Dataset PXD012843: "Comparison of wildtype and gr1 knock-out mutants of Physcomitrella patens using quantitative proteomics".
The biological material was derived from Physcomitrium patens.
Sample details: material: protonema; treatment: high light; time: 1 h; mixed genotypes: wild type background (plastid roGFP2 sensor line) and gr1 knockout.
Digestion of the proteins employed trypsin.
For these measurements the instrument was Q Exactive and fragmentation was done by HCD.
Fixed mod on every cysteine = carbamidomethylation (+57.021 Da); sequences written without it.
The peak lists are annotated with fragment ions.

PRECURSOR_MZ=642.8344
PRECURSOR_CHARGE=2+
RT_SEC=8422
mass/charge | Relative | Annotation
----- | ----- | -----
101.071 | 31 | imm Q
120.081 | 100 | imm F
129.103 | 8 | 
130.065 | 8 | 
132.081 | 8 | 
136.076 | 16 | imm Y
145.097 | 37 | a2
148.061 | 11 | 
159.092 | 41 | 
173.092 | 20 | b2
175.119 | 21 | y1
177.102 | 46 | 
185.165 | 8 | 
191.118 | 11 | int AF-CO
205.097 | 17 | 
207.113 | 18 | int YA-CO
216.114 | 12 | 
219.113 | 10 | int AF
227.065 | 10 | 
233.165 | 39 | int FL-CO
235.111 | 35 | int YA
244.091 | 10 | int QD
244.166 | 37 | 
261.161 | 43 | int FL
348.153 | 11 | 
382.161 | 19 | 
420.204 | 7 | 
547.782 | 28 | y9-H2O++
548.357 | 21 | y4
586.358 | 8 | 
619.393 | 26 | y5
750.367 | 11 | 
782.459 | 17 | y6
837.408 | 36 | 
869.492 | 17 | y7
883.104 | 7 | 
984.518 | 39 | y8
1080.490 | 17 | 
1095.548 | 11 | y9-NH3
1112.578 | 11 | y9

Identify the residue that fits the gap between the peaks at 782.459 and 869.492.
A residue mass of 87.032, that of serine (S), matches the observed gap of 87.033.

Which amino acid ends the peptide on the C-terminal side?
Arginine, written R.

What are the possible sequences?
* TAQDSYAFLLR - near certain, 99%

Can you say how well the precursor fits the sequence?
The mass error is +2.5 ppm, as the calculated m/z is 642.8328.